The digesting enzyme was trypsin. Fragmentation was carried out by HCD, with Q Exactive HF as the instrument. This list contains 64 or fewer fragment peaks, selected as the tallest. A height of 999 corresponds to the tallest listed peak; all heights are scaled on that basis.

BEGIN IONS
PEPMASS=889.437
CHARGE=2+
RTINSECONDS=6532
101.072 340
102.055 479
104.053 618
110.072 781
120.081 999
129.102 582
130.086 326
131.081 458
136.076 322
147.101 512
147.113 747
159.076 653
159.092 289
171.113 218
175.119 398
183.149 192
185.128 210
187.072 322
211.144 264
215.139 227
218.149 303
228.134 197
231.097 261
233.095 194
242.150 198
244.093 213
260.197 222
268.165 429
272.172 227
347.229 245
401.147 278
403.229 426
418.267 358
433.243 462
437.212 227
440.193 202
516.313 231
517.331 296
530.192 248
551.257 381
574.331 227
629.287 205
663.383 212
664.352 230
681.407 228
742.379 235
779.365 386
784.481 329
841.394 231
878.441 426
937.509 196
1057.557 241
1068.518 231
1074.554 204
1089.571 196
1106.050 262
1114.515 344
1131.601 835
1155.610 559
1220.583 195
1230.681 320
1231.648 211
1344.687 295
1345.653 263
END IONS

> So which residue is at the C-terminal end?
Lysine [K].

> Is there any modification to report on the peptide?
Negative.

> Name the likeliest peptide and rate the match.
DAMTEVGDNQSLVASLK
Confidence: high, 99%
Other candidates: none found

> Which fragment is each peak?
Q immonium (101.072), E immonium (102.055), M immonium (104.053), y1-H2O (129.102), y1-NH3 (130.086), y1 (147.113), a2 (159.076), b2 (187.072), y2 (260.197), y3 (347.229), b4-H2O (401.147), y4 (418.267), y5 (517.331), b5-H2O (530.192), y10-NH3 (1057.557), y11 (1131.601), y12 (1230.681)